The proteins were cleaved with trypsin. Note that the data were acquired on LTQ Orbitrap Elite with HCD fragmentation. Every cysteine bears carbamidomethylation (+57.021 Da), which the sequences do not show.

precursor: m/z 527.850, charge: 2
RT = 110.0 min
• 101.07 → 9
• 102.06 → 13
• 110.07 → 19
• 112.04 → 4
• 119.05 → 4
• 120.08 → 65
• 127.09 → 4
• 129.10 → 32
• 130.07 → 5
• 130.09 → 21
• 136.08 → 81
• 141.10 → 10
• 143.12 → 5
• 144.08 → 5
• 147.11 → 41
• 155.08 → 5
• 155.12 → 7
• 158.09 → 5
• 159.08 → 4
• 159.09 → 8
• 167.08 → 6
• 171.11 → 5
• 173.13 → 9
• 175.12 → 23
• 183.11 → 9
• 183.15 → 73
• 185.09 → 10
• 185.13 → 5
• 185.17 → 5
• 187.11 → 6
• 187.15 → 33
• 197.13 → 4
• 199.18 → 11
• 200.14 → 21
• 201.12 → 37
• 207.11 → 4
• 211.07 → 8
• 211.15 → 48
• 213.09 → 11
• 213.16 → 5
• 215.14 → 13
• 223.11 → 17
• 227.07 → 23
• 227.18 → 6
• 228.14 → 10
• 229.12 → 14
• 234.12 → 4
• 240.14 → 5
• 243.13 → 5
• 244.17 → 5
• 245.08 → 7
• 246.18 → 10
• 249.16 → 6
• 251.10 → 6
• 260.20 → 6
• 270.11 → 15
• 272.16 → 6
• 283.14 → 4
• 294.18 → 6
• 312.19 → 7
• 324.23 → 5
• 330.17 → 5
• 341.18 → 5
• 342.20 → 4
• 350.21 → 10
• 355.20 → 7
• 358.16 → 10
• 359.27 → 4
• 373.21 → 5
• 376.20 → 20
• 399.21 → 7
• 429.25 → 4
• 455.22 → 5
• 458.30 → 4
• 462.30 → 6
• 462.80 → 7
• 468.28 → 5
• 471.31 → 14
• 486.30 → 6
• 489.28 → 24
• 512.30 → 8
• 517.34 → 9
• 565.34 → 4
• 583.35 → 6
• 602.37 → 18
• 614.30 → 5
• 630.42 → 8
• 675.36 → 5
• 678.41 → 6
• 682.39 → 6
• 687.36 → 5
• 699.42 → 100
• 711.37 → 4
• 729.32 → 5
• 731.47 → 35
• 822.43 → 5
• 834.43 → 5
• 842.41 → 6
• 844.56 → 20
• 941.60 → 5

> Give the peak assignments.
147.11 y1, 246.18 y2, 359.27 y3, 517.34 y5, 630.42 y6, 731.47 y7, 844.56 y8, 941.60 y9, 471.31 y9^2+, 211.15 b2, 324.23 b3, 129.10 y1-H2O, 130.09 y1-NH3, 462.30 y9-H2O^2+, 183.15 a2, 272.16 internal-LSA, 294.18 internal-PLT-H2O, 312.19 internal-PLT, 373.21 internal-TLSA, 583.35 internal-PLTLSA, 462.80 y9-H2O^2+ M+1

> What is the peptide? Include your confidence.
LPLTLSAIVK
Match confidence: secure, 99%

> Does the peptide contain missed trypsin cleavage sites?
No missed cleavages.

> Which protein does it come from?
Vacuolar protein 14 C-terminal Fig4-binding domain-containing protein (CAALFM_CR08430WA, Q5A352), residues 522 to 531.

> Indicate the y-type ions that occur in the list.
y1, y2, y3, y5, y6, y7, y8 and y9.

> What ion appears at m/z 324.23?
The signal at m/z 324.23 corresponds to b3, namely the first 3 residues (LPL), charge 1+.